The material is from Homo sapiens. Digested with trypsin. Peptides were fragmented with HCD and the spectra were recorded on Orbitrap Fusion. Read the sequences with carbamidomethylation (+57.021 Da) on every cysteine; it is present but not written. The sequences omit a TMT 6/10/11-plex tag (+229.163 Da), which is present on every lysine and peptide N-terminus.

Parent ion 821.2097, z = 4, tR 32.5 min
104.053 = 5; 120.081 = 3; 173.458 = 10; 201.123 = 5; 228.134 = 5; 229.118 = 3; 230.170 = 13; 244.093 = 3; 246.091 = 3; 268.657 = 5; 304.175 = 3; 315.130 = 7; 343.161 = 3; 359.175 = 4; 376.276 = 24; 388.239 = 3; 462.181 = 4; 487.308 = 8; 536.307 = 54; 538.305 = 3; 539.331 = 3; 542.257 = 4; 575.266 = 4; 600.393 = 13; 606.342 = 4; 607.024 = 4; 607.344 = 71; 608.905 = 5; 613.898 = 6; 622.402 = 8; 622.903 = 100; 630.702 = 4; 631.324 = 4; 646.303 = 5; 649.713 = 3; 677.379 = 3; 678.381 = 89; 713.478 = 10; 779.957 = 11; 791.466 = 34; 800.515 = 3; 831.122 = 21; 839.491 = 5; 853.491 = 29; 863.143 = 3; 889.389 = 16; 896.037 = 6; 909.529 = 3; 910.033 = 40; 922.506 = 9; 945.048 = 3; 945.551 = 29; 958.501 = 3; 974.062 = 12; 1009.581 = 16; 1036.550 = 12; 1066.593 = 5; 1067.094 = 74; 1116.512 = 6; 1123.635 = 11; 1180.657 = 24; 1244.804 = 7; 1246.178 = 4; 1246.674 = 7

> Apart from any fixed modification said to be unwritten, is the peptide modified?
Negative.

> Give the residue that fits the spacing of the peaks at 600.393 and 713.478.
Observed difference: 113.085. Matching residue: leucine or isoleucine (L/I). Residue mass: 113.084.

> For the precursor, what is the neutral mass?
Evaluating 4 × (m/z − 1.00728) gives 3280.810 Da.

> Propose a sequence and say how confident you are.
SAVLISSKPGCFIAGADINMLAACK
Confidence: high

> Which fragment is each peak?
622.903: b8++, 678.381: y4, 1067.094: b17++, 607.344: y3, 536.307: y2, 910.033: b13++, 791.466: y5, 853.491: b12++, 945.551: b14++, 1180.657: b19++, 376.276: y1, 1009.581: b16++, 600.393: b4, 230.170: cleaved tag, 1036.550: y7, 974.062: b15++, 779.957: b11++, 1123.635: b18++, 713.478: b5, 922.506: y6, 487.308: b3, 315.130: AGAD internal, 1244.804: b8, 1246.674: b20++ isotope, 613.898: b8-H2O++, 104.053: imm(M), 646.303: PGCFIA internal, 228.134: IN internal, 268.657: y2++, 201.123: IS internal, 575.266: PGCFI internal, 1246.178: b20++, 359.175: INM internal, 462.181: PGCF internal, 244.093: GAD internal, 246.091: NM internal, 120.081: imm(F), 343.161: DIN internal, 229.118: DI internal, 388.239: b2, 800.515: b6, 304.175: y3++

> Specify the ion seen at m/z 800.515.
m/z 800.515, ion b6, the first 6 residues (SAVLIS), charge 1+.

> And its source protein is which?
Trifunctional enzyme subunit alpha, mitochondrial (HADHA, P40939), residues 87 to 111.

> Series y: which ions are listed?
y1, y2, y3, y4, y5, y6 and y7.